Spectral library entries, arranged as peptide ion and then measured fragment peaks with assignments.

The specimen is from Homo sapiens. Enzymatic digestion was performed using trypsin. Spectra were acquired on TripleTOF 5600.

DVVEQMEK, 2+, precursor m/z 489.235
84.080 : 6 "immonium K-NH3"
86.095 : 9
102.055 : 6 "immonium E"
120.081 : 6
175.118 : 7
187.105 : 57 "a2"
187.143 : 6
189.081 : 5
201.119 : 8
214.100 : 6
215.100 : 31 "b2"
227.101 : 7
229.117 : 7 "internal-VE"
240.096 : 9
240.127 : 6
244.166 : 6
258.145 : 7 "y2-H2O"
276.152 : 6 "y2"
277.127 : 6
288.202 : 5
314.167 : 7 "b3"
316.147 : 5
351.187 : 5
356.185 : 5
357.173 : 17
381.185 : 5
382.186 : 5 "y6²⁺"
389.149 : 5 "internal-EQM"
407.183 : 11
407.197 : 9 "y3"
415.223 : 5
419.184 : 6
419.236 : 9
428.233 : 5
432.226 : 7
460.203 : 6
484.260 : 5
517.245 : 6 "y4-H2O"
518.222 : 11 "y4-NH3"
535.258 : 15 "y4"
549.231 : 6
617.268 : 8
629.376 : 5
645.275 : 5
646.266 : 7
646.309 : 7
653.245 : 12
664.257 : 6
664.299 : 41 "y5"
664.329 : 8
669.359 : 6
739.387 : 6
746.335 : 6 "y6-NH3"
760.367 : 11
761.358 : 12
763.321 : 20
763.348 : 34
763.373 : 100 "y6"
766.381 : 7
862.425 : 5 "y7"
Estimated confidence: very strong